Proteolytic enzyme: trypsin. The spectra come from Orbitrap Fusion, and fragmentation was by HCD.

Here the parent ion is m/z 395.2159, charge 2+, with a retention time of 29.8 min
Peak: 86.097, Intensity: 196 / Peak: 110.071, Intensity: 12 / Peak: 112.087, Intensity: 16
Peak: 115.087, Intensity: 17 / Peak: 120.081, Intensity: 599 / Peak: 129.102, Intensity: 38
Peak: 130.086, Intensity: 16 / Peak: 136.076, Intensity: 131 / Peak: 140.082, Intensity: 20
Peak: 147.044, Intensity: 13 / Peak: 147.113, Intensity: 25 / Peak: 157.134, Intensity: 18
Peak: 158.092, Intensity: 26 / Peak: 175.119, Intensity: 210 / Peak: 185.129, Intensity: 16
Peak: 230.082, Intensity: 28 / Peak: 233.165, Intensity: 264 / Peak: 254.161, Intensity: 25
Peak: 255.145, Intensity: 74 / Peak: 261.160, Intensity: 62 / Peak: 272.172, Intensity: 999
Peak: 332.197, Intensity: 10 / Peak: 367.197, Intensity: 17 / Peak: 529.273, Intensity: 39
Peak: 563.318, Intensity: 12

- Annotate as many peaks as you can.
  175.119 → y1
272.172 → y2
529.273 → y5
261.160 → b2
332.197 → b3
158.092 → y1-NH3
254.161 → y2-H2O
255.145 → y2-NH3
233.165 → a2
157.134 → int LA-CO
185.129 → int LA
86.097 → imm L/I
112.087 → imm R-NH3
120.081 → imm F

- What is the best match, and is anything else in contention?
  FLAADPR [probable, 95%]

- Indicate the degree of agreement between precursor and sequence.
  theoretical_mz=395.2163; error=-1.1 ppm.

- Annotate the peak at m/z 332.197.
  m/z 332.197 is due to b3, that is, the first 3 residues (FLA), charge 1+.